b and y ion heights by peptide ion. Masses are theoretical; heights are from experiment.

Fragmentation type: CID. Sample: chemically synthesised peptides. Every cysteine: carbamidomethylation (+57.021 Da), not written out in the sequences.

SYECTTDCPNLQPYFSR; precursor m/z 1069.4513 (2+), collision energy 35
409.219[30] "y3"
540.176[10] "b4"
572.283[20] "y4"
669.336[999] "y5"
797.394[260] "y6"
857.298[50] "b7"
879.882[50] "y14(2+)"
910.478[50] "y7"
944.404[20] "y15(2+)"
1017.329[120] "b8"
1024.521[20] "y8"
1025.935[10] "y16(2+)"
1121.574[350] "y9"
1228.425[20] "b10"
1281.604[200] "y10"
1341.509[160] "b11"
1396.631[80] "y11"
1469.567[430] "b12"
1497.679[60] "y12"
1598.727[30] "y13"
1729.683[20] "b14"
1876.752[30] "b15"
1963.784[10] "b16"

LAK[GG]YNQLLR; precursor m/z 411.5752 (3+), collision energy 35
175.119[120] "y1"
185.128[130] "b2"
201.147[50] "y3(2+)"
214.137[10] "b3(2+)"
265.176[90] "y4(2+)"
288.203[959] "y2"
295.668[30] "b4(2+)"
322.198[90] "y5(2+)"
352.690[240] "b5(2+)"
401.287[999] "y3"
403.730[150] "y6(2+)"
416.719[120] "b6(2+)"
427.266[60] "b3"
473.261[380] "b7(2+)"
524.799[220] "y7(2+)"
529.346[270] "y4"
529.803[100] "b8(2+)"
560.317[240] "y8(2+)"
590.330[120] "b4"
643.389[20] "y5"
704.373[80] "b5"
832.431[60] "b6"

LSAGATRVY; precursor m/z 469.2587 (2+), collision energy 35
182.081[310] "y1"
201.123[310] "b2"
272.160[30] "b3"
281.150[130] "y2"
329.182[160] "b4"
369.201[240] "y7(2+)"
378.722[280] "b8(2+)"
400.219[170] "b5"
412.717[70] "y8(2+)"
437.251[150] "y3"
501.267[30] "b6"
538.298[559] "y4"
609.336[220] "y5"
657.368[210] "b7"
666.357[569] "y6"
737.394[999] "y7"
756.436[639] "b8"
824.426[170] "y8"

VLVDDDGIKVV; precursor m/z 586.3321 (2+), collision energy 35
213.160[428] "b2"
217.155[114] "y2"
312.228[143] "b3"
345.250[371] "y3"
427.255[86] "b4"
458.334[29] "y4"
478.258[999] "b9(2+)"
480.256[628] "y9(2+)"
515.355[86] "y5"
527.793[913] "b10(2+)"
536.798[171] "y10(2+)"
542.282[171] "b5"
630.382[86] "y6"
657.309[57] "b6"
745.409[143] "y7"
827.415[428] "b8"
860.436[571] "y8"
955.509[599] "b9"
959.504[999] "y9"
1054.578[200] "b10"
1072.589[29] "y10"

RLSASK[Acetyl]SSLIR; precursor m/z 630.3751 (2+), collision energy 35
258.150[30] "b5(2+)"
270.192[50] "b2"
288.203[50] "y2"
343.203[70] "b6(2+)"
357.224[80] "b3"
373.232[30] "y6(2+)"
386.719[40] "b7(2+)"
401.287[50] "y3"
428.262[70] "b4"
430.235[30] "b8(2+)"
452.267[30] "y8(2+)"
486.777[70] "b9(2+)"
488.319[90] "y4"
515.294[999] "b5"
543.319[90] "b10(2+)"
575.351[70] "y5"
685.399[110] "b6"
745.457[60] "y6"
772.431[160] "b7"
832.489[80] "y7"
859.463[130] "b8"
903.526[80] "y8"
972.547[390] "b9"
990.558[250] "y9"
1085.631[589] "b10"
1103.642[280] "y10"

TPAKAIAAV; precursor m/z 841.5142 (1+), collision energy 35
270.145[20] "b3"
398.240[80] "b4"
469.277[110] "b5"
572.377[60] "y6"
582.361[340] "b6"
643.414[50] "y7"
653.398[579] "b7"
724.435[999] "b8"